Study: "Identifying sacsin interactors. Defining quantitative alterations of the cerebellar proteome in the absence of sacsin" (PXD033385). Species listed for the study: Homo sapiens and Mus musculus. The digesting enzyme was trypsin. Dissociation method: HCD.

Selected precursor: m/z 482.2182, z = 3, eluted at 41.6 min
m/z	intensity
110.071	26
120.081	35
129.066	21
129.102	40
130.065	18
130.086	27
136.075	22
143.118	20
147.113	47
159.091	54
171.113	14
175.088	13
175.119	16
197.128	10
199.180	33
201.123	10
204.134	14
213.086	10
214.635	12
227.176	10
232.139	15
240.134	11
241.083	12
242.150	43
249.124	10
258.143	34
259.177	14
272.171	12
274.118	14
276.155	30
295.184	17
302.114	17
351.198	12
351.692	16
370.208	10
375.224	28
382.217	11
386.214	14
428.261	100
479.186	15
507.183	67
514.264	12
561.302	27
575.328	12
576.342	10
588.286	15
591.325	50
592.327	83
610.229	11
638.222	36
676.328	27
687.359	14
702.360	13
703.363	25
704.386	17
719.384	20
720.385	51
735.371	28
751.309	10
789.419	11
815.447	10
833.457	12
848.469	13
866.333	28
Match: EEEHMIDWVEK (0.99)
Formula: C63H93N15O22S | Theoretical neutral mass: 1443.6340 Da | Mass error: -0.9 ppm | Share of listed intensity explained: 35% | Bonds covered: 6 of 10 | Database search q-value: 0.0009 | Protein's organism: Mus musculus
Peak assignments:
110.071	26	imm. H
120.081	35	unassigned
129.066	21	unassigned
129.102	40	y1-18
130.065	18	unassigned
130.086	27	y1-17
136.075	22	unassigned
143.118	20	unassigned
147.113	47	y1
159.091	54	imm. W
171.113	14	unassigned
175.088	13	unassigned
175.119	16	unassigned
197.128	10	unassigned
199.180	33	unassigned
201.123	10	unassigned
204.134	14	unassigned
213.086	10	unassigned
214.635	12	unassigned
227.176	10	unassigned
232.139	15	unassigned
240.134	11	unassigned
241.083	12	b2-18
242.150	43	unassigned
249.124	10	unassigned
258.143	34	y2-18
259.177	14	unassigned
272.171	12	unassigned
274.118	14	unassigned
276.155	30	y2
295.184	17	unassigned
302.114	17	unassigned
351.198	12	unassigned
351.692	16	unassigned
370.208	10	unassigned
375.224	28	y3
382.217	11	unassigned
386.214	14	unassigned
428.261	100	unassigned
479.186	15	unassigned
507.183	67	b4-18
514.264	12	internal IDWV
561.302	27	y4
575.328	12	unassigned
576.342	10	unassigned
588.286	15	unassigned
591.325	50	unassigned
592.327	83	unassigned
610.229	11	unassigned
638.222	36	b5-18
676.328	27	y5
687.359	14	unassigned
702.360	13	unassigned
703.363	25	unassigned
704.386	17	unassigned
719.384	20	unassigned
720.385	51	unassigned
735.371	28	unassigned
751.309	10	b6-18
789.419	11	y6
815.447	10	unassigned
833.457	12	unassigned
848.469	13	unassigned
866.333	28	b7-18